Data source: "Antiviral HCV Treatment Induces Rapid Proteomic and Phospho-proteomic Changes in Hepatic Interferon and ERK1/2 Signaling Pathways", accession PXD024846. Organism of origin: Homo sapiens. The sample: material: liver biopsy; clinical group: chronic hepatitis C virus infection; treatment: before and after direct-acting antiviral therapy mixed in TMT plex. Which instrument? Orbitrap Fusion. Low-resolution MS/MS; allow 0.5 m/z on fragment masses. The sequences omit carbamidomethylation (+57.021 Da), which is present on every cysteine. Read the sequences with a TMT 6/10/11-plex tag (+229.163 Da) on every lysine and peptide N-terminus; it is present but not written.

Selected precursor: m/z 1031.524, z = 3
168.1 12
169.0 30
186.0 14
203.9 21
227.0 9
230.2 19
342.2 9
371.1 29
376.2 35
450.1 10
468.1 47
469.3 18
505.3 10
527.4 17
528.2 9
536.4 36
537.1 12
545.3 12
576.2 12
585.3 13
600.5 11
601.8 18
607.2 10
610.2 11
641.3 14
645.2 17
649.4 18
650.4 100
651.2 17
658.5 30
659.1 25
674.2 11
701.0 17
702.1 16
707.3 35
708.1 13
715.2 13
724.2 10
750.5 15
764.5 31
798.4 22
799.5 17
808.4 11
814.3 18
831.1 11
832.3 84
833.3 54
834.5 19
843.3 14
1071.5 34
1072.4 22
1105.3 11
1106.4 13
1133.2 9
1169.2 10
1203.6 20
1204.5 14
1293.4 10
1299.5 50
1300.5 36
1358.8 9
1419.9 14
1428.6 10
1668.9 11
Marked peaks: 376.2 y1+; 505.3 y2+; 536.4 b8-H3PO4++; 585.3 b8++; 601.8 y9++; 650.4 y10++; 658.5 b10-H3PO4++; 659.1 b9++; 707.3 b10++; 715.2 b11-H3PO4++; 798.4 b5-H3PO4+; 814.3 y5-H2O+; 832.3 y5+; 833.3 y5+ isotope; 1071.5 b8-H3PO4+; 1072.4 b8-H3PO4+ isotope; 1105.3 y8+; 1299.5 y10+; 1300.5 y10+ isotope; 1428.6 b11-H3PO4+
Proposed sequence: LTRES(ph)GTDFPIPAVPPGTDPETEK [60%] or LTRESGT(ph)DFPIPAVPPGTDPETEK [30%] or LT(ph)RESGTDFPIPAVPPGTDPETEK [5%]
The fragments leave the site open.
From protein: Septin-4 (SEPTIN4, O43236); Residues: 428-451; Protein's organism: Homo sapiens; Neutral mass: 3091.550 Da